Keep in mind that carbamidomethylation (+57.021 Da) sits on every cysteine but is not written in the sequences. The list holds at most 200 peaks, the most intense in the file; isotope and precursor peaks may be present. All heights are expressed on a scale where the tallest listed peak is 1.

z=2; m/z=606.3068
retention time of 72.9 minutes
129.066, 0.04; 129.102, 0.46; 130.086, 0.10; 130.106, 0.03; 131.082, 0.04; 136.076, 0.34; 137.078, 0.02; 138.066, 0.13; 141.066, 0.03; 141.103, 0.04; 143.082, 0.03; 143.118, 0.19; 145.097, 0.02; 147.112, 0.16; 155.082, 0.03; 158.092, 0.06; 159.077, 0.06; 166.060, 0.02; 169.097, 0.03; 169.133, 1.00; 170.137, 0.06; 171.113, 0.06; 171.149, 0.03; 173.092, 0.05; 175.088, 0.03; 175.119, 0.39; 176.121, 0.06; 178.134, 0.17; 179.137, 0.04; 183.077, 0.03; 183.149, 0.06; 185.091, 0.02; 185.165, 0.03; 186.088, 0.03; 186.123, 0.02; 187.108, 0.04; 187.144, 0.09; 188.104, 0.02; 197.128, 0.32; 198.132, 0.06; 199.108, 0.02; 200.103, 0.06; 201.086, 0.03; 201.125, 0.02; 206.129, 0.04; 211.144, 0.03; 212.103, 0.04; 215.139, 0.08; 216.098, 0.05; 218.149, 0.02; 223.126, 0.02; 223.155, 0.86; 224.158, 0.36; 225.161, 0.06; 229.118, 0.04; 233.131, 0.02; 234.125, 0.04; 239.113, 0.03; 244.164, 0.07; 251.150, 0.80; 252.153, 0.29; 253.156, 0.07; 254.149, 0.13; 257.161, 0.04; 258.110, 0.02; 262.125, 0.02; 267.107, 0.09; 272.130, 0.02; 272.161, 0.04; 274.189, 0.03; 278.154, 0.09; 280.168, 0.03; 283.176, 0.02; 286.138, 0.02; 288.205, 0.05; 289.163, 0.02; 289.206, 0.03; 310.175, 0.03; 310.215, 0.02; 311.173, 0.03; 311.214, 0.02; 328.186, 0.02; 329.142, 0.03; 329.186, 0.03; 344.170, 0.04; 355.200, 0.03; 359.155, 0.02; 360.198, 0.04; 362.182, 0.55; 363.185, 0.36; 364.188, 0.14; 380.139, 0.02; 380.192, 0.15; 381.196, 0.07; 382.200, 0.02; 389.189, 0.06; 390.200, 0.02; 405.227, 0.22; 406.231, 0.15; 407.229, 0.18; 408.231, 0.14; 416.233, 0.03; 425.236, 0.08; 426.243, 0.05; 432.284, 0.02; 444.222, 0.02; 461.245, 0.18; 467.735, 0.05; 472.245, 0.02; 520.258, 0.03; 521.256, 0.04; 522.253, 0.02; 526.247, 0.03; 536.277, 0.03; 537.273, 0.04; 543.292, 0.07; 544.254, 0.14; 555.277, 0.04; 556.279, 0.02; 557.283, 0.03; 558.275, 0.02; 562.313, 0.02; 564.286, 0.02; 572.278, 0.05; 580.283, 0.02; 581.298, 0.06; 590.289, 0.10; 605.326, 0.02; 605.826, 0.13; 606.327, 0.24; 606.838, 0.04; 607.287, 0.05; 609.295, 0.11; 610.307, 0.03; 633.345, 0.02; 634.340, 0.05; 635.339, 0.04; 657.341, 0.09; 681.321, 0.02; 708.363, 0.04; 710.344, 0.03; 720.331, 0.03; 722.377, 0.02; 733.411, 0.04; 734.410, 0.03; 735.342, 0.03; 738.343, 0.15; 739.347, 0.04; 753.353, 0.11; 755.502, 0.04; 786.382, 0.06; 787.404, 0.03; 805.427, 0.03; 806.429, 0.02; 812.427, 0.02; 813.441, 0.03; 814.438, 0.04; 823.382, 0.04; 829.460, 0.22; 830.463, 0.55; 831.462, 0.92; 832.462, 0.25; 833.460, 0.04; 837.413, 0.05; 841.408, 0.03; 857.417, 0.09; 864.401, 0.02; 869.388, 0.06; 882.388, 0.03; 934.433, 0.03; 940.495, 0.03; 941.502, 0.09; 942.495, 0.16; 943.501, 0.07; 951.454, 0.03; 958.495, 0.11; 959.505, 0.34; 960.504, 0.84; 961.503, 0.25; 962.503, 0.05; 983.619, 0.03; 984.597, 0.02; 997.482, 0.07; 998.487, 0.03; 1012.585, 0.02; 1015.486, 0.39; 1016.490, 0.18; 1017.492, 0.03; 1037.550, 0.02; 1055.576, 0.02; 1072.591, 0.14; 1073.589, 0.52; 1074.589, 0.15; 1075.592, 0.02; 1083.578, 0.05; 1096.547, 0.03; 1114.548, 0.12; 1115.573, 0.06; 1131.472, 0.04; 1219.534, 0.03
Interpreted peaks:
- y1, 147.112
- y2, 278.154
- y4, 544.254
- y5, 657.341
- y6, 786.382
- y7, 857.417
- y9, 1015.486
- y10, 1114.548
- b2, 197.128
- b3, 254.149
- b4, 355.200
- b6, 555.277
- b8, 805.427
- b9++, 467.735
- y1-H2O, 129.102
- y1-NH3, 130.086
- y3-H2O, 389.189
- y4-H2O, 526.247
- y9-H2O, 997.482
- y10-H2O, 1096.547
- b6-H2O, 537.273
- b8-H2O, 787.404
- a2, 169.133
- internal GTAE, 359.155
- internal ELH-H2O, 362.182
- internal ELH, 380.192
- y1-H2O isotope, 130.106
- a2 isotope, 170.137
- b2 isotope, 198.132
- internal ELH isotope, 381.196
- internal ELH 2nd isotope, 382.200
- b6 isotope, 556.279
- b8 isotope, 806.429
- y9-H2O isotope, 998.487
- y9 isotope, 1016.490
- y9 2nd isotope, 1017.492
Putative IDs:
1. PVGTAELHEMK (99%)
Modified residues: none; Intensity explained: 24%; Cleavages seen: 10 of 10; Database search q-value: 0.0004; Species: Cupriavidus metallidurans

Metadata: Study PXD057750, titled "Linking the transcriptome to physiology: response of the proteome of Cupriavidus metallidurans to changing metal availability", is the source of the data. Taxonomy: Cupriavidus metallidurans CH34. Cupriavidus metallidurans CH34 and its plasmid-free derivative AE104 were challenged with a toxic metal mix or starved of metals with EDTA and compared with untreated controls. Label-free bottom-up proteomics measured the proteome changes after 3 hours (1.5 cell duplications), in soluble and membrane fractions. Recorded for this sample: medium: Tris-buffered mineral salt medium with sodium gluconate. Proteins were cut into peptides with trypsin. Precursors were fragmented using HCD; instrument: Orbitrap Exploris 480.